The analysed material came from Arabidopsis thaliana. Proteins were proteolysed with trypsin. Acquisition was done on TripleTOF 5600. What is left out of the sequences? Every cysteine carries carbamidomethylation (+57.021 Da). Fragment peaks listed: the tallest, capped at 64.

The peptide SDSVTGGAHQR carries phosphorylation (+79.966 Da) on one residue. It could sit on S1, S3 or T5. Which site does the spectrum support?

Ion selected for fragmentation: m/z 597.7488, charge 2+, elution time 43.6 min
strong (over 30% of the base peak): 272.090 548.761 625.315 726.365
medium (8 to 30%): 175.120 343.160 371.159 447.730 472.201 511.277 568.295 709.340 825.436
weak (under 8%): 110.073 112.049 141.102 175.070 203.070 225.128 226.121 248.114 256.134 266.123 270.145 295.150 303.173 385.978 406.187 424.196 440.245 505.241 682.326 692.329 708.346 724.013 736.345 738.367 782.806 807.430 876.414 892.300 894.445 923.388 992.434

Site assignment: S3 (SDS(+79.97)VTGGAHQR). It is S3, and not S1, that fits b2 at 203.070 and y9 at 992.434. The observation of y7 at 726.365 and y8 at 825.436 is consistent with S3 and inconsistent with T5.

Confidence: firm, 99%
Peak identities: 726.365 is y7 | 548.761 is precursor-98(2+) | 625.315 is y6 | 272.090 is b3-98 | 447.730 is y9-98(2+) | 825.436 is y8 | 371.159 is b4-98 | 709.340 is y7-17 | 568.295 is y5 | 472.201 is b5-98 | 511.277 is y4 | 175.120 is y1 | 440.245 is y3 | 303.173 is y2 | 505.241 is y10-98(2+) | 203.070 is b2 | 266.123 is internal HQ | 110.073 is Imm-H | 708.346 is y7-18 | 807.430 is y8-18 | 175.070 is a2 | 894.445 is y9-98 | 992.434 is y9